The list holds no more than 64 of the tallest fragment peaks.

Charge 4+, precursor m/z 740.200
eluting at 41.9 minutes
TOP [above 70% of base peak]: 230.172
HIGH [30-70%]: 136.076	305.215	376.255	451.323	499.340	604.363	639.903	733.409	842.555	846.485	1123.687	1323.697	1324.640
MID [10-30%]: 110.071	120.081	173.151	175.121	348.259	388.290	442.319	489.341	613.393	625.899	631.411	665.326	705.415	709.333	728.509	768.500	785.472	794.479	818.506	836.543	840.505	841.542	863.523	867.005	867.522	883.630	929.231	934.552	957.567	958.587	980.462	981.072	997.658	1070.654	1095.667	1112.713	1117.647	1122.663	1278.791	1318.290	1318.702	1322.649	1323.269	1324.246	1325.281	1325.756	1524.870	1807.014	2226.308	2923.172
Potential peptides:
  [TMTpro]-ALDEIK[TMTpro]PLEDLDNK[TMTpro]K[TMTpro] (near certain)
Mods: a TMTpro tag on the N-terminus, a TMTpro tag on K6, a TMTpro tag on K14 and a TMTpro tag on K15; Elemental formula: C108[13C]28H229N23[15N]8O39; Theoretical neutral mass: 2956.7591 Da; Share of listed intensity explained: 41%; Backbone bonds with an ion: 11 of 14; From protein: Sodium channel protein (Scn2a, A0A0R5RP28); Protein positions: 1036-1050; Neutral mass: 2956.771 Da; Order not shown by the fragments: P7-D10
Ions assigned:
tag ion: 305.215
a1: 348.259
b1: 376.255
y2^2+: 442.319
y1: 451.323
b2: 489.341
y3^2+: 499.340
b3: 604.363
y5^2+: 613.393
b6^2+: 639.903
a4: 705.415
b4: 733.409
y12^3+: 785.472
y9^2+: 840.505
b5: 846.485
b10^2+: 867.005
y2: 883.630
b12^2+: 981.072
y3: 997.658
y4-NH3: 1095.667
y4: 1112.713
b6: 1278.791

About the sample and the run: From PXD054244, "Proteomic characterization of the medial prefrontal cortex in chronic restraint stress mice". In terms of species, the sample is from Mus musculus. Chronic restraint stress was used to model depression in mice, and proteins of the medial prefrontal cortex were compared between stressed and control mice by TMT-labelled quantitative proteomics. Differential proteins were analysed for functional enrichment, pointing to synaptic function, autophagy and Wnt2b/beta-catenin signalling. Sample conditions: material: medial prefrontal cortex. Proteins were digested with trypsin. Acquired on Orbitrap Fusion Lumos.